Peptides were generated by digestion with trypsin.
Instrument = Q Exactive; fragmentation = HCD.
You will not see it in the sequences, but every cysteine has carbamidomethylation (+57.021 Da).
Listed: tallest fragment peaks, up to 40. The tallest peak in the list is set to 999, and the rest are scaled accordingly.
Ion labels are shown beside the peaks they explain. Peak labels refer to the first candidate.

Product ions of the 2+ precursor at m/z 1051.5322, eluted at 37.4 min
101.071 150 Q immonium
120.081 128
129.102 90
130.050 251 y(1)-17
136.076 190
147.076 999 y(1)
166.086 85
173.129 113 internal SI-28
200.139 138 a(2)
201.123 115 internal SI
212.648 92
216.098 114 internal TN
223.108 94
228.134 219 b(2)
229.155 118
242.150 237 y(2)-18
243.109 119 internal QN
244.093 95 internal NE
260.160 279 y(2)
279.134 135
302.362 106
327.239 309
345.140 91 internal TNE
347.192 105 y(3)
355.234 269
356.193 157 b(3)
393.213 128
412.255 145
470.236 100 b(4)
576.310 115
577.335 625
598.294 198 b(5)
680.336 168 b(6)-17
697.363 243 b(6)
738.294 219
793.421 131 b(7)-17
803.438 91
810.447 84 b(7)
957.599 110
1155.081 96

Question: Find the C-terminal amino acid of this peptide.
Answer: Q, that is, glutamine.

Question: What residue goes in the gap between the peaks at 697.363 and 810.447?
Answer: The peaks are 113.084 apart, matching leucine or isoleucine (L/I) with residue mass 113.084.

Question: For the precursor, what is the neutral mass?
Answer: Neutral mass: 2101.050 Da; formula: (m/z − 1.00728) × 2.

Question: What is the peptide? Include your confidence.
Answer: NLQNQVLNQM(+15.99)ITNEVSIQ
Chance of being right: 0.99

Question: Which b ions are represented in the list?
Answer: b2, b3, b4, b5, b6 and b7.